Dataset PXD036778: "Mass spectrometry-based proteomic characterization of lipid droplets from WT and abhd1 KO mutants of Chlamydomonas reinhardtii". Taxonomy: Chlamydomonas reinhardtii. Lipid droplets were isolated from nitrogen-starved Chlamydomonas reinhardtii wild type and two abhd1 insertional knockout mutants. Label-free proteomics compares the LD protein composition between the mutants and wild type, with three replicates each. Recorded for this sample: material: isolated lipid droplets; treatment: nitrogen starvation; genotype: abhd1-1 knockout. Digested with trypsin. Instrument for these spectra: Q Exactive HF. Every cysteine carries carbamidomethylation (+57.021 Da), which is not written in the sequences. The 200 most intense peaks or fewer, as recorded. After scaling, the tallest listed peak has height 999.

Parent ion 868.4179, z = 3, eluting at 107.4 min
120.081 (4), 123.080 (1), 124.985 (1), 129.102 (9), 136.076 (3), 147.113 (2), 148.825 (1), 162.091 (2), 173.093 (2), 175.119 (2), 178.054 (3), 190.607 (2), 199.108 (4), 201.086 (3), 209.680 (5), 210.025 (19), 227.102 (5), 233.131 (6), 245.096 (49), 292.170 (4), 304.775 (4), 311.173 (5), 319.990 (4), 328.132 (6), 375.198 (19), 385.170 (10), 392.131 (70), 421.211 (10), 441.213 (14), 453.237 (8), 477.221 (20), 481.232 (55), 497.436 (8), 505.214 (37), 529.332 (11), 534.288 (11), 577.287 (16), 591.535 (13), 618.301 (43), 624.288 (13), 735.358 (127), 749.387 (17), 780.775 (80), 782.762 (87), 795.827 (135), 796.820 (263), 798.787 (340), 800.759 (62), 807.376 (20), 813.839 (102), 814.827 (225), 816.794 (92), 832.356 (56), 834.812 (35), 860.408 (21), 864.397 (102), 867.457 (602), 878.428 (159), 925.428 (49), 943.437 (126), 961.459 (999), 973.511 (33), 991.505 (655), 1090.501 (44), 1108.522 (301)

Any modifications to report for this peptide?
Yes, report oxidation on M11 and oxidation on M12.

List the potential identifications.
KYELGSAELPM[Oxidation]M[Oxidation]LFPEGTTTNNK
Estimated probability: 99%

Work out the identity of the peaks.
imm F: 120.081
y1-H2O: 129.102
imm Y: 136.076
y1: 147.113
internal-AE-CO: 173.093
internal-PE-CO: 199.108
internal-AE: 201.086
internal-PE: 227.102
internal-PM[Oxidation]: 245.096
b2: 292.170
y3: 375.198
internal-PEGT: 385.170
internal-PM[Oxidation]M[Oxidation]: 392.131
b3: 421.211
y9++: 481.232
internal-LPM[Oxidation]M[Oxidation]: 505.214
b4: 534.288
y5: 577.287
b11++: 618.301
y7: 735.358
b7: 749.387
b8-H2O: 860.408
y8: 864.397
b8: 878.428
y9-H2O: 943.437
y9: 961.459
b9-H2O: 973.511
b9: 991.505
y10-H2O: 1090.501
y10: 1108.522

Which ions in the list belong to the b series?
b2, b3, b4, b7, b8, b9 and b11.

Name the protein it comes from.
Phospholipid/glycerol acyltransferase domain-containing protein (CHLRE_17g707300v5, A0A2K3CPD5), residues 216 to 238.

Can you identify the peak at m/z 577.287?
That's y5 at m/z 577.287, in other words the last 5 residues (TTNNK), charge 1+.